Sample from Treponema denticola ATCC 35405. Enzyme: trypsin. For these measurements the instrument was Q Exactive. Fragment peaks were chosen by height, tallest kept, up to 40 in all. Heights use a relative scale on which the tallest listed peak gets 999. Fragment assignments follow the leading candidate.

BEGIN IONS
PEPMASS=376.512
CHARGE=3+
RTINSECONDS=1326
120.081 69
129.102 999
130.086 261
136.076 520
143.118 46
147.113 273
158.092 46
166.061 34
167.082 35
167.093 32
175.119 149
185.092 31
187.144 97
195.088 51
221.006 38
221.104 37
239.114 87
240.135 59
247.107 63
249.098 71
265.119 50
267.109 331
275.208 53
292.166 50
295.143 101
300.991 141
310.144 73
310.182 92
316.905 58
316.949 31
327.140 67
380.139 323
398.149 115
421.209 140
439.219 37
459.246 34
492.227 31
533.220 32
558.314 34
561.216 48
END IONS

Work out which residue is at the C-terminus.
K, lysine.

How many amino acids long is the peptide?
8 residues in total.

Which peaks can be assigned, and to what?
y(1)-H2O at 129.102 | y(1)-NH3 at 130.086 | imm Y at 136.076 | y(1) at 147.113 | a(2) at 239.114 | b(2)-H2O at 249.098 | b(2) at 267.109 | y(2)-H2O at 292.166 | b(3)-H2O at 380.139 | b(3) at 398.149 | y(3)-H2O at 421.209 | y(3) at 439.219 | a(4) at 533.220 | b(4) at 561.216

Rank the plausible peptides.
HEMYKEYK (confidence 99%)